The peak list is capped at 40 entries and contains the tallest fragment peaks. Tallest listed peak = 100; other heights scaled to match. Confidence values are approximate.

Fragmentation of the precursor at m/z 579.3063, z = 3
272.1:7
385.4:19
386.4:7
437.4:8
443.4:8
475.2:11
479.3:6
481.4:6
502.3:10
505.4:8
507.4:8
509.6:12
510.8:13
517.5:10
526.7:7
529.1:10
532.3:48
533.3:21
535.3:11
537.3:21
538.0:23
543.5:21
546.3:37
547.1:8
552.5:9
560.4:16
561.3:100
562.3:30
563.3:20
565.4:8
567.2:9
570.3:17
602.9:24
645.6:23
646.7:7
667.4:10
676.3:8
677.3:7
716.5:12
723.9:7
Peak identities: [(272.1, "y2"), (385.4, "y3"), (386.4, "y3 isotope"), (475.2, "b4-NH3"), (510.8, "b9++"), (532.3, "y4"), (533.3, "y4 isotope"), (546.3, "b10++"), (602.9, "b11++"), (645.6, "y5"), (646.7, "y5 isotope"), (676.3, "b12++"), (716.5, "y6"), (723.9, "b13-H2O++")]
Match: TDQM(ox)KADLTALFLPR
Estimated confidence: fairly confident, 90%
Runners-up: nothing close
Formula: C76H126N20O24S
Calculated monoisotopic mass: 1734.8975 Da
Precursor error: -0.2 ppm
Explained intensity: 38%
Source protein: Protein flightless-1 homolog (Flii, Q9JJ28)
Position in protein: 870-884
Measured neutral mass: 1734.897 Da
Order not fixed by the main ion series: T1-T9, P14-R15

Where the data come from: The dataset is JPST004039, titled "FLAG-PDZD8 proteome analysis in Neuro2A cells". The sample comes from Mus musculus. Sample details: strain: Neuro2A; material: cells; extract: anti-FLAG immunoprecipitate. Peptides were produced with trypsin as the protease. Instrument: LTQ Orbitrap. Fragment m/z values are accurate only to about 0.5.